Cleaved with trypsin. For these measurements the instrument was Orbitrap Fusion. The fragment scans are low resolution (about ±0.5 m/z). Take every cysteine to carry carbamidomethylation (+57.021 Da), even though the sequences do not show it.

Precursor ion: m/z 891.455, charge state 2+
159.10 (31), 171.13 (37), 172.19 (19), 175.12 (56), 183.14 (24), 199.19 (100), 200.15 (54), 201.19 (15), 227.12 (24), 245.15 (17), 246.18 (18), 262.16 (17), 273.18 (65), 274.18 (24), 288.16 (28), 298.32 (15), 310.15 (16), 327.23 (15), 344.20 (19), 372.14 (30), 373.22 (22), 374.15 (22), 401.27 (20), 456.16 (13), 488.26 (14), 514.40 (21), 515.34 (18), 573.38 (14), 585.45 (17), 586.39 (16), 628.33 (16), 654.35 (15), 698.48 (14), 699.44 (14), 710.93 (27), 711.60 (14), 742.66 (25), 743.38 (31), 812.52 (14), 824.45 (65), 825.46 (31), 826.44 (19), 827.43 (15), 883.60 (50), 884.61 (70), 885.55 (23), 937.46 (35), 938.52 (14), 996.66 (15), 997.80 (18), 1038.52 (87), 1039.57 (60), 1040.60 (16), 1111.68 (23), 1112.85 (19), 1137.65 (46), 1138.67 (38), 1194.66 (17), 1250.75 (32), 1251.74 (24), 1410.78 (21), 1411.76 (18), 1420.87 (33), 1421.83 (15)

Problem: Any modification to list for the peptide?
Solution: No, none.

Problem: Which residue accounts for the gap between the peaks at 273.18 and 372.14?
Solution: The two peaks differ by 98.96; this matches valine (V), residue mass 99.07.

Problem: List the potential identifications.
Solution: TGNVCLVTLGLNMFSR, probability 99%

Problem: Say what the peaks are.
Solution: 159.10 b2+ | 175.12 y1+ | 245.15 a3+ or y2-NH3+ | 262.16 y2+ | 273.18 b3+ | 344.20 a4+ | 372.14 b4+ | 628.33 b6-NH3+ | 654.35 y5+ | 812.52 y14++ | 824.45 y7+ | 825.46 y7+ iso1 | 937.46 y8+ | 938.52 y8+ iso1 | 1038.52 y9+ | 1039.57 y9+ iso1 | 1111.68 b11-NH3+ | 1112.85 b11-NH3+ iso1 | 1137.65 y10+ | 1138.67 y10+ iso1 | 1250.75 y11+ | 1251.74 y11+ iso1 | 1410.78 y12+ | 1411.76 y12+ iso1

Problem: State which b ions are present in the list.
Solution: b2, b3 and b4.

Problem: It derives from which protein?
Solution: 2-isopropylmalate synthase (leuA, I7GGA0), residues 317 to 332.